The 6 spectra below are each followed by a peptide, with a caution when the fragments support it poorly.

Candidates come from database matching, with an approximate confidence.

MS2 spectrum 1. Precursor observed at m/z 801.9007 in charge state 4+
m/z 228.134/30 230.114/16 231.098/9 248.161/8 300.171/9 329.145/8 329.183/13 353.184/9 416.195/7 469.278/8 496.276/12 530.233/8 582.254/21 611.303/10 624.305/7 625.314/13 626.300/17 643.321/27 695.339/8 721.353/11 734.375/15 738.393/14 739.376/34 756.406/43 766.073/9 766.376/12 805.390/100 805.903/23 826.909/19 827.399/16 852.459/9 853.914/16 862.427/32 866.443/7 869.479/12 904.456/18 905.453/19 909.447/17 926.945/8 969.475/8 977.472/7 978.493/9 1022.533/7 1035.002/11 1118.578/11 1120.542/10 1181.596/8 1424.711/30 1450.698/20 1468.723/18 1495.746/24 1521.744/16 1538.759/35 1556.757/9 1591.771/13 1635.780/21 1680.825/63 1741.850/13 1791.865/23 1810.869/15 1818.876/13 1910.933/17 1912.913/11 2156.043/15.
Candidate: none found

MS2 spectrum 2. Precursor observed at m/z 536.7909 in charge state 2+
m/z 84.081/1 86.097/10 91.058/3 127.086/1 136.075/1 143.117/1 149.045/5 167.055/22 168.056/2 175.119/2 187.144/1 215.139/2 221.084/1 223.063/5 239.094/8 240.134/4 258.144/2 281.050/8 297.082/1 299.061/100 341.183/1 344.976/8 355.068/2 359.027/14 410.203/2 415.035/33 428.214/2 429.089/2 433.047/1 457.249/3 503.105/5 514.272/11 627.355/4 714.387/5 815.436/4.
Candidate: [Carbamyl]-TLTSIGPANR
Assignment confidence: high, 90%
Peaks accounted for: 86.097: L/I immonium, 175.119: y(1), 240.134: b(2)-18, 258.144: b(2), 341.183: b(3)-18, 428.214: b(4)-18, 457.249: y(4), 514.272: y(5), 627.355: y(6), 714.387: y(7), 815.436: y(8)

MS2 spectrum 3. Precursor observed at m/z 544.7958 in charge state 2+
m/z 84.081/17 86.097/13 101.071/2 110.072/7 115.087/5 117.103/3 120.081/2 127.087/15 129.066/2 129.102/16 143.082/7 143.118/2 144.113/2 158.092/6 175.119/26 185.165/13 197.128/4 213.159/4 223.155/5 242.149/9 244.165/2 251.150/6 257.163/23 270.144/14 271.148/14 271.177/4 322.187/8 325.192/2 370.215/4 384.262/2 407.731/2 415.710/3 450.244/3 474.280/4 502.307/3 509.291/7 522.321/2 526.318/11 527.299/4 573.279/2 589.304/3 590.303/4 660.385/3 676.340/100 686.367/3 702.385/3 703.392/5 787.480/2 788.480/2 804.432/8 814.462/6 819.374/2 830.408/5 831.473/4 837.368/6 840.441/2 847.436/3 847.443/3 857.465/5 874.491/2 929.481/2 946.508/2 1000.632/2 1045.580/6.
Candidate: AAVK[Carbamyl]PEQFR
Assignment confidence: high, 90%
Peaks accounted for: 101.071: Q immonium, 115.087: a(2), 120.081: F immonium, 143.082: b(2), 158.092: y(1)-17, 175.119: y(1), 242.149: b(3), 322.187: y(2), 415.710: y(6)-17^2+, 450.244: y(3), 676.340: y(5), 830.408: y(6)-17, 847.443: y(6), 929.481: y(7)-17, 946.508: y(7)

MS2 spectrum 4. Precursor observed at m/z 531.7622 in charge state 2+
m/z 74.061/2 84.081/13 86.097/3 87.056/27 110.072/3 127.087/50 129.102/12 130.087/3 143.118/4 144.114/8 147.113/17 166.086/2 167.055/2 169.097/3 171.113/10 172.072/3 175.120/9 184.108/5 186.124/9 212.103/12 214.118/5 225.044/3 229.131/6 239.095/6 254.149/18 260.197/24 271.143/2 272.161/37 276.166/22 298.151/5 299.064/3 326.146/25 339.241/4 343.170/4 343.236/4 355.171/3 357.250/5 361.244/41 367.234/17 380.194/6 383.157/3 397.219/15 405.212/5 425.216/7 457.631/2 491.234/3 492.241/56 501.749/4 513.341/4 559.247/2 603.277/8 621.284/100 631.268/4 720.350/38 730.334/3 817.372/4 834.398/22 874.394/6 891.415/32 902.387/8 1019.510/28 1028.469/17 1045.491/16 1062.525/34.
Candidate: K[Carbamyl]GNVESETR
Assignment confidence: high, 90%
Peaks accounted for: 74.061: T immonium, 87.056: N immonium, 144.114: a(1), 172.072: GN internal, 175.120: y(1), 186.124: NV-28 internal, 212.103: b(2)-17, 214.118: NV internal, 229.131: b(2), 276.166: y(2), 326.146: b(3)-17, 343.170: b(3), 405.212: y(3), 425.216: b(4)-17, 492.241: y(4), 603.277: y(5)-18, 621.284: y(5), 720.350: y(6), 817.372: y(7)-17, 834.398: y(7), 874.394: y(8)-17, 891.415: y(8), 1062.525: precursor

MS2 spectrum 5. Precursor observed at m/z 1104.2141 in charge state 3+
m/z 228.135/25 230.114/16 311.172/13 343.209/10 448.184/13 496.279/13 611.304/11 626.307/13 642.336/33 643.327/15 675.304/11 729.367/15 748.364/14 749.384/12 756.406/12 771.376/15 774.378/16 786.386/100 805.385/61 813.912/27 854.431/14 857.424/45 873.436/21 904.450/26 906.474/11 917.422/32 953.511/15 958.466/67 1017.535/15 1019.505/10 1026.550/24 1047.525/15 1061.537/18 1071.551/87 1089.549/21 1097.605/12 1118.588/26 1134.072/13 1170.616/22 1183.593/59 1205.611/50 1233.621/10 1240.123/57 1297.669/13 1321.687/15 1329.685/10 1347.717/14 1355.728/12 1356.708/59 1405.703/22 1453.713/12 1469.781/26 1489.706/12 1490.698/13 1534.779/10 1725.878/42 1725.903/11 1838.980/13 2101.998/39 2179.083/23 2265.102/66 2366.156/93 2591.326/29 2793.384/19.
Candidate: HTLENQPNLWIFQQAC[Carbamidomethyl]DDLIVEQDQVR at M+1
Assignment confidence: low, 60%
Close rivals: MAPVSAAHLPFSYARRHGVLLDDGHLYC[Carbamidomethyl]R at M+1 - very low, 5%
Peaks accounted for (first sequence): 774.378: y(6), 873.436: y(7), 917.422: b(8)-17, 1047.525: b(9), 1205.611: a(10), 1233.621: b(10), 1329.685: y(11), 1489.706: y(12), 1490.698: y(12) isotope, 2793.384: b(23)

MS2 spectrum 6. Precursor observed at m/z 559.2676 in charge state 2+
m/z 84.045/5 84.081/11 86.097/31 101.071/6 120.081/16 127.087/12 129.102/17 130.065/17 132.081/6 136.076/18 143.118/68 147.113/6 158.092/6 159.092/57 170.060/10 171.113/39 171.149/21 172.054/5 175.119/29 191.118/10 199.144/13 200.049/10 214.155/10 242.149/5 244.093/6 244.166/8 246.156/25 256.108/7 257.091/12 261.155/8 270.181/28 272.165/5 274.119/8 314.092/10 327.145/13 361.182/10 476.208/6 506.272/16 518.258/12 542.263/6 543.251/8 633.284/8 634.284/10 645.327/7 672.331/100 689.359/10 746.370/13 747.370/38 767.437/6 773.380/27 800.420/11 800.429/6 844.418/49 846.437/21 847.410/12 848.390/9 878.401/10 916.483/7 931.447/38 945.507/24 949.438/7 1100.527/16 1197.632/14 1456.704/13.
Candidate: WSATPVDE[Carbamidomethyl]R
Assignment confidence: moderate, 70%
Peaks accounted for: 158.092: y(1)-17, 159.092: W immonium, 175.119: y(1), 256.108: b(2)-18, 274.119: b(2), 327.145: b(3)-18, 361.182: y(2), 476.208: y(3), 543.251: b(5), 672.331: y(5), 773.380: y(6), 844.418: y(7), 931.447: y(8)

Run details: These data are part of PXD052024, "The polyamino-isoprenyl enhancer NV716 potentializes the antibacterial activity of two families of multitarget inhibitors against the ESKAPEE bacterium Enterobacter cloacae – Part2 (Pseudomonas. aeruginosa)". The specimen is from Pseudomonas aeruginosa BWHPSA046. The proteins underwent trypsin digestion. Data acquired on Q Exactive Plus. Processing: isotope clusters collapsed and converted to charge 1; other peaks left as measured.